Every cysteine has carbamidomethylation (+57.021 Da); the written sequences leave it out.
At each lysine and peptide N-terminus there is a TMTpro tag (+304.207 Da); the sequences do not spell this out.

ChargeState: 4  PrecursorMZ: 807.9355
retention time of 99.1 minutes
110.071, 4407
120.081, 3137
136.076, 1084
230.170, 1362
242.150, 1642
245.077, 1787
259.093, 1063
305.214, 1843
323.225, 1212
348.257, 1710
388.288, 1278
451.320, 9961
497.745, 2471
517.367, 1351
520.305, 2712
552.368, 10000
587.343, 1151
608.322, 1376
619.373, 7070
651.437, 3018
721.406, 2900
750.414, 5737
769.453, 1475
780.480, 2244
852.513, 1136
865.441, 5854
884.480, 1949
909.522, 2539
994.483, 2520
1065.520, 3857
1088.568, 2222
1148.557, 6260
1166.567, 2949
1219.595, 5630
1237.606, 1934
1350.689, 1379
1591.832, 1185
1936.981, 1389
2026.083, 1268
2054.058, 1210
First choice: SQVMDEATALQLQEGLTSIEEVTK - 0.99
Mass error: +1.1 ppm | Cleavages seen: 15 of 23 | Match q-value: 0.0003 | Residues whose order the peaks leave open: S1-Q2, Q11-L12, Q13-I19
Marked peaks: 242.150: LQ internal, 245.077: DE internal, 259.093: EE internal, 305.214: intact tag, 451.320: y1+, 520.305: b2+, 552.368: y2+, 619.373: b3+, 651.437: y3+, 750.414: b4+, 780.480: y4+, 865.441: b5+, 909.522: y5+, 994.483: b6+, 1065.520: b7+, 1148.557: b8-H2O+, 1166.567: b8+, 1219.595: b9-H2O+, 1237.606: b9+, 1350.689: b10+, 1591.832: b12+

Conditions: Biological source: Rattus norvegicus. Sample conditions: material: hippocampus; time: aged (70 weeks old at start); tmt mix: ethanol gavage and water gavage rats; fraction: 20. Protein cleavage by trypsin. Which instrument? Q Exactive HF.